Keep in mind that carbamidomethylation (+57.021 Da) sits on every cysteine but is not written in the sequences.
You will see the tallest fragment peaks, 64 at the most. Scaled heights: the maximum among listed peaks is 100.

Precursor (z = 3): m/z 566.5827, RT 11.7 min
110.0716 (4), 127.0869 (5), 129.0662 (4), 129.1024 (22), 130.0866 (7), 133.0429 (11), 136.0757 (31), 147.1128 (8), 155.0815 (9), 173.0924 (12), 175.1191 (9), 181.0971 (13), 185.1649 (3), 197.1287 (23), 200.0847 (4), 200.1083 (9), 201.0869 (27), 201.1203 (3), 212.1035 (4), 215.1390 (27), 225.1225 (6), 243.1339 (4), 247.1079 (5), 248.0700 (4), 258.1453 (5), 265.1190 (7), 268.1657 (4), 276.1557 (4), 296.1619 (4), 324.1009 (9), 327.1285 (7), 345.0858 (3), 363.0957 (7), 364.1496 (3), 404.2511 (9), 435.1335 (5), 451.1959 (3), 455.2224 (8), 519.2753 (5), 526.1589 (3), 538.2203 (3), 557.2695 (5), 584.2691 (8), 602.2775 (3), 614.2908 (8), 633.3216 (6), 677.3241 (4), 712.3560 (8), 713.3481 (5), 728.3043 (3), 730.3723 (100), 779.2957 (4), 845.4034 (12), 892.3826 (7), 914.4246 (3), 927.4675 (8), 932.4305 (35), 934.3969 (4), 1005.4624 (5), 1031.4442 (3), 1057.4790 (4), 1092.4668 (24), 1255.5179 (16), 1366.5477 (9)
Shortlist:
1) ELAEYCSDPNDKEK - confident
Modifications: only the fixed ones | Precursor mass error: +0.7 ppm | Explained intensity: 74% | Bond coverage: 11 of 13 | Protein: NADPH--cytochrome P450 reductase (LOC724870, A0A7M7H363) | Position in protein: 408-421 | Taxon: Apis mellifera | Observed mass: 1696.726 Da | Stretches of unproven order: E1-L2, A3-E4
What each peak is: {"147.1128": "y(1) +K", "276.1557": "y(2) +E", "404.2511": "y(3) +K", "519.2753": "y(4) +D", "633.3216": "y(5) +N", "730.3723": "y(6) +P", "845.4034": "y(7) +D", "932.4305": "y(8) +S", "1092.4668": "y(9) +C", "1255.5179": "y(10) +Y", "728.3043": "y(12)²⁺ +AE", "243.1339": "b(2) +EL", "129.1024": "y(1)-H2O", "130.0866": "y(1)-NH3", "258.1453": "y(2)-H2O", "712.3560": "y(6)-H2O", "713.3481": "y(6)-NH3", "914.4246": "y(8)-H2O", "538.2203": "y(9)-NH3²⁺", "1366.5477": "y(11)-H2O", "225.1225": "b(2)-H2O", "296.1619": "b(3)-H2O", "215.1390": "a(2)", "173.0924": "int. AE-CO", "201.0869": "int. AE", "212.1035": "int. PN", "248.0700": "int. CS", "324.1009": "int. YC", "327.1285": "int. DPN", "345.0858": "int. CSD-H2O", "363.0957": "int. CSD", "364.1496": "int. AEY", "455.2224": "int. PNDK", "526.1589": "int. YCSD", "584.2691": "int. PNDKE", "133.0429": "imm. C(cam)", "136.0757": "imm. Y"}

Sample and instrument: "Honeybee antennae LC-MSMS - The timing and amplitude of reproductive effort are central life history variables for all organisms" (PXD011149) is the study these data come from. Sample organism: Apis mellifera. The protease used was trypsin. Mass spectrometer: Q Exactive.